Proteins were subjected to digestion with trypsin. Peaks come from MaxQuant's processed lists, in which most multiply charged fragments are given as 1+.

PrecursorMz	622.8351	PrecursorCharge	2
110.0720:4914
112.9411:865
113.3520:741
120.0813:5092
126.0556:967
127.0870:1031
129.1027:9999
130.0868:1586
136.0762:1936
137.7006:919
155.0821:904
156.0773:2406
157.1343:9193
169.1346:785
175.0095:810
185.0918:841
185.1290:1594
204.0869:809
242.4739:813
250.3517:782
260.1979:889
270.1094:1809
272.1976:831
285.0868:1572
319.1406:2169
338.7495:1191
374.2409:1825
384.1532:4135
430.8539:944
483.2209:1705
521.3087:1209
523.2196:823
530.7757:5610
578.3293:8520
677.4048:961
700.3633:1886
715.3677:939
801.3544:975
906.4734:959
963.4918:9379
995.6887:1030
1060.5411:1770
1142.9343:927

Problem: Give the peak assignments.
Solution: 260.20: y2 +IK, 374.24: y3 +N, 521.31: y4 +F, 578.33: y5 +G, 677.40: y6 +V, 906.47: y8 +DN, 963.49: y9 +G, 1060.54: y10 +P, 530.78: y10(2+), 185.13: b2 +AI, 129.10: y1-18, 130.09: y1-17, 157.13: a2, 127.09: internal PG-28, 155.08: internal PG, 270.11: internal PGD, 319.14: internal GFN, 384.15: internal PGDN, 483.22: internal PGDNV, 120.08: Imm-F

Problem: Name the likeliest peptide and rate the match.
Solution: AIPGDNVGFNIK, confident